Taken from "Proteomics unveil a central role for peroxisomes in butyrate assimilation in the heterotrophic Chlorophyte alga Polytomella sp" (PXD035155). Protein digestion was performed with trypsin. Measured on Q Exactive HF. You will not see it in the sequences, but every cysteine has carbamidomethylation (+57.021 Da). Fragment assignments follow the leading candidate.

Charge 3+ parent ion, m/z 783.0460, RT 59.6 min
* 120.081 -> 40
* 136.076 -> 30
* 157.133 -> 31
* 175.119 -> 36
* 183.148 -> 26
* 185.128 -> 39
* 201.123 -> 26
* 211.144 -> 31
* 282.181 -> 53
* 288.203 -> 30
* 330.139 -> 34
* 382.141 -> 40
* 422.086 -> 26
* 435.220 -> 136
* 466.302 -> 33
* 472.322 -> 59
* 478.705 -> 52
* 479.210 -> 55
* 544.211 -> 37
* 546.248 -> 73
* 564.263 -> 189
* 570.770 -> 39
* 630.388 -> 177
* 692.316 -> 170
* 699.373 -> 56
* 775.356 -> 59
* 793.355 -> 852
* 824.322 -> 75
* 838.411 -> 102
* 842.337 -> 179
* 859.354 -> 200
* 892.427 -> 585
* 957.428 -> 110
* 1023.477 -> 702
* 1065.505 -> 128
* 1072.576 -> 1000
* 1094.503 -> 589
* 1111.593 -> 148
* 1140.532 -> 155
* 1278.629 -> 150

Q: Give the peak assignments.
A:
y(5)	435.220
y(6)	564.263
y(7)	692.316
y(8)	793.355
y(9)	892.427
y(10)	1023.477
y(11)	1094.503
y(13)	1278.629
b(3)	330.139
b(7)	859.354
b(10)	1140.532
y(6)-H2O	546.248
y(8)-H2O	775.356
b(7)-NH3	842.337
internal IA-CO	157.133
internal IP-CO	183.148
internal IA	185.128
internal VT	201.123
internal IP	211.144
internal PIA	282.181
internal PIALA	466.302
internal NQWD	544.211

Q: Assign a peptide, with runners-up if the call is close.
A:
  SNQWDDIPIALAMVTQESGGSK 0.99

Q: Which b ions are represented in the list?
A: b3, b7 and b10.

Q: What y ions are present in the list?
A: y5, y6, y7, y8, y9, y10, y11 and y13.

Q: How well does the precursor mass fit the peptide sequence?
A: The calculated m/z comes out at 783.0460, for an error of 0.0 ppm.